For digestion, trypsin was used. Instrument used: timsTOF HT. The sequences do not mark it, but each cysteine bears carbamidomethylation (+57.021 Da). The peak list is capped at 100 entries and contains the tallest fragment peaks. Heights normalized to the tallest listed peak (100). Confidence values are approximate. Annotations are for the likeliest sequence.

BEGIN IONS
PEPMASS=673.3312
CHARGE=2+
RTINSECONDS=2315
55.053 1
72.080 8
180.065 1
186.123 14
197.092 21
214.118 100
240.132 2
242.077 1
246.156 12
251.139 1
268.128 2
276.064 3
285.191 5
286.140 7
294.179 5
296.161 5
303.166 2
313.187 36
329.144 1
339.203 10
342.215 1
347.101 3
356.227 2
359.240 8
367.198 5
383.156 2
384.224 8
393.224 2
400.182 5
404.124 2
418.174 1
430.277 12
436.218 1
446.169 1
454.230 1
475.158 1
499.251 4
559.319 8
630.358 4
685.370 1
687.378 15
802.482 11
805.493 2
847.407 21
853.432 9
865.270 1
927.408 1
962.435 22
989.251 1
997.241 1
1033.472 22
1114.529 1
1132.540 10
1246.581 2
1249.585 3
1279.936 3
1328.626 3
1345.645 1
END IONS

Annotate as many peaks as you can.
m/z 246.156: y2 +AR
m/z 359.240: y3 +L
m/z 430.277: y4 +A
m/z 559.319: y5 +E
m/z 630.358: y6 +A
m/z 687.378: y7 +G
m/z 847.407: y8 +C
m/z 962.435: y9 +D
m/z 1033.472: y10 +A
m/z 1132.540: y11 +V
m/z 1246.581: y12 +N
m/z 214.118: b2 +VN
m/z 313.187: b3 +V
m/z 384.224: b4 +A
m/z 499.251: b5 +D
m/z 342.215: y3-NH3
m/z 1114.529: y11-H2O
m/z 197.092: b2-NH3
m/z 296.161: b3-NH3
m/z 367.198: b4-NH3
m/z 186.123: a2
m/z 285.191: a3
m/z 356.227: a4
m/z 1345.645: prec
m/z 276.064: int(DC)
m/z 286.140: int(VAD)
m/z 329.144: int(GAEA)
m/z 347.101: int(ADC)
m/z 400.182: int(NVAD)
m/z 404.124: int(ADCG)
m/z 446.169: int(VADC)
m/z 72.080: Imm-V

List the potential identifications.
{"VNVADCGAEALAR": 0.99}

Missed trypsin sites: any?
Missed sites: 0.